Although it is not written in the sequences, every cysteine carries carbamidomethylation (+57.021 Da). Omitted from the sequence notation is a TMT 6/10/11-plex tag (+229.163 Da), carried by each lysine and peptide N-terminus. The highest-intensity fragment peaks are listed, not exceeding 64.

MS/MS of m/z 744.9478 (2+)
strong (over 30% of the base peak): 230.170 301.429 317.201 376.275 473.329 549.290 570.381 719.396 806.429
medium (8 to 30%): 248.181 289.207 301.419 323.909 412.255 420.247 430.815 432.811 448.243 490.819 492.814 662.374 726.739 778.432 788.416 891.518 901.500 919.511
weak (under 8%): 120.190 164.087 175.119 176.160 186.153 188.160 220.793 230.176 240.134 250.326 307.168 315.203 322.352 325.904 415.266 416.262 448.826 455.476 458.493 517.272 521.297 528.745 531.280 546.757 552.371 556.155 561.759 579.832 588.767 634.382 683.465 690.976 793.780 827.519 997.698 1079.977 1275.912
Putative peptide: SMTLGSLPPK - 0.99
Formula: C61[13C]8H119N13[15N]2O18S
Error: +1.6 ppm
Source protein: Adhesion G protein-coupled receptor B2 (Adgrb2, Q8CGM1)
Neutral mass: 1487.881 Da
Stretches of unproven order: none
What each peak is: 230.170 cleaved tag; 289.207 a1; 317.201 b1; 376.275 y1; 420.247 a2; 448.243 b2; 473.329 y2; 521.297 a3; 531.280 b3-H2O; 549.290 b3; 552.371 y3-H2O; 570.381 y3; 634.382 a4; 662.374 b4; 683.465 y4; 719.396 b5; 778.432 a6; 788.416 b6-H2O; 806.429 b6; 827.519 y6; 891.518 a7; 901.500 b7-H2O; 919.511 b7

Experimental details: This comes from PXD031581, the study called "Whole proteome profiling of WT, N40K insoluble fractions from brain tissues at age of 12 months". Organism(s): Mus musculus. Experimental condition: run type: fraction series; material: hippocampus; time: 12 months of age; extract: RIPA-insoluble fraction (8 M urea, 2% SDS); tmt mix: wild type and N40K transgenic; fraction: 25. Protein digestion was performed with trypsin. Instrument: Q Exactive HF; fragmentation: HCD.